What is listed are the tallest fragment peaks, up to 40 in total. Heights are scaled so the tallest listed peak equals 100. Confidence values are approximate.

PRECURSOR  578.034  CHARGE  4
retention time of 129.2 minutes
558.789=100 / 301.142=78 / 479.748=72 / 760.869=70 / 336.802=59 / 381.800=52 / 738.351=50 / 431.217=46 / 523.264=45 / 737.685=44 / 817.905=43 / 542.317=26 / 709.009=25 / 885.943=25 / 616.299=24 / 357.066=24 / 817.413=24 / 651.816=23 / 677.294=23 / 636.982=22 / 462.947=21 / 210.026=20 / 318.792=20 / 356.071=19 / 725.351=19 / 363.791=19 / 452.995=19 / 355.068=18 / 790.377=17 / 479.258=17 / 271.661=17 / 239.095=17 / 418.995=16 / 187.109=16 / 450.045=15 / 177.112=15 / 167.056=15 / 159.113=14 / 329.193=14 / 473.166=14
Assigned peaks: 329.19 is y3, 542.32 is y5, 271.66 is y5++, 479.26 is y9++, 187.11 is b2, 677.29 is b6, 790.38 is b7, 431.22 is b8++, 725.35 is b14++, 159.11 is a2
Best candidate: VSSEHHIAFADASPFGNGRPGR
Estimated confidence: strong
Matched intensity: 17%
Residues the ladder does not order: V1-S2, S3-H6, F9-S13, F15-N17, G18-R19, P20-R22

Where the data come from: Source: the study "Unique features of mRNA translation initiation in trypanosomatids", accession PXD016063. Species listed for the study: Leishmania tarentolae and Trypanosoma cruzi strain CL Brener. Proteins precipitated with ammonium acetate in methanol, trypsin digested, analysed by nanoLC-MS/MS on a Q Exactive Plus with EASY-nLC 1000. The protease used was trypsin.